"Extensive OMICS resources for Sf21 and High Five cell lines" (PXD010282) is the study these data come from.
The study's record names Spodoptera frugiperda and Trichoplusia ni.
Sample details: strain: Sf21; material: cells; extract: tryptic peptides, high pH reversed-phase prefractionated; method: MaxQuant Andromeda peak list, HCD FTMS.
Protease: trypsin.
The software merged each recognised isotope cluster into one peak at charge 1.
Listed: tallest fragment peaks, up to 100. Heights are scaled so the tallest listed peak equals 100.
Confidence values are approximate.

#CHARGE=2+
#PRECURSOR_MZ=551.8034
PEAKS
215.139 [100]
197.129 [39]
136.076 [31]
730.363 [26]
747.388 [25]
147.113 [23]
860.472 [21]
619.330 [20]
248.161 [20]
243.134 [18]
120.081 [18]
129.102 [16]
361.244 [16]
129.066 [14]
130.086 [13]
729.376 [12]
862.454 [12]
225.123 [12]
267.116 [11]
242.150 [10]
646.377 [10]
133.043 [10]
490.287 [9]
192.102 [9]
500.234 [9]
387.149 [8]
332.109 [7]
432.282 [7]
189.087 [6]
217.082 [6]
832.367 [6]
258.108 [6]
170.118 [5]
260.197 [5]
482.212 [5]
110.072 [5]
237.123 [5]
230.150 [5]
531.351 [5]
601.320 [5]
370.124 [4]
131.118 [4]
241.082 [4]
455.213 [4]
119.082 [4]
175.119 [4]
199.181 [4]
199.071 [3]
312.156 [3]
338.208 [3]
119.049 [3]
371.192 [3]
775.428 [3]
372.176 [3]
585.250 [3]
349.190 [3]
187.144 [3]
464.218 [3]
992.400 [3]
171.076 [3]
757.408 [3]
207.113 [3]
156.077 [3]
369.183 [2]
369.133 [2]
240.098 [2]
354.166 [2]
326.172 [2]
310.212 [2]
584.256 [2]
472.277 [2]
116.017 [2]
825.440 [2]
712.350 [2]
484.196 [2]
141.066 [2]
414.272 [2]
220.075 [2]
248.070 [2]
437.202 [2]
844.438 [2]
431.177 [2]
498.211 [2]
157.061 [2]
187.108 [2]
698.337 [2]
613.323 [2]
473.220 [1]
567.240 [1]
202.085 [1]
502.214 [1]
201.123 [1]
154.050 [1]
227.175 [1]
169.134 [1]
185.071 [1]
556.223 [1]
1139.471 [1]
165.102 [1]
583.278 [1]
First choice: EIIQEEITK
Estimated confidence: 99%
Formula: C48H83N11O18 | Calculated mass: 1101.5918 Da | Cleavages seen: 7 of 8 | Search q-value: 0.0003 | Measured neutral mass: 1101.592 Da | Order not shown by the fragments: E1-I2
Labelled peaks: a2 at 215.139, y6-NH3 at 730.363, y6 at 747.388, y1 at 147.113, y7 at 860.472, y5 at 619.330, y2 at 248.161, b2 at 243.134, y1-H2O at 129.102, y3 at 361.244, y1-NH3 at 130.086, y6-H2O at 729.376, b2-H2O at 225.123, int IQ at 242.150, y4 at 490.287, int IQEE at 500.234, int QEE at 387.149, int QE at 258.108, y2-H2O at 230.150, y5-H2O at 601.320, int II-CO at 199.181, b3-H2O at 338.208, int IQE at 371.192, int EEI at 372.176, int QE-H2O at 240.098, int EEI-H2O at 354.166, y4-H2O at 472.277, b5 at 613.323, int II at 227.175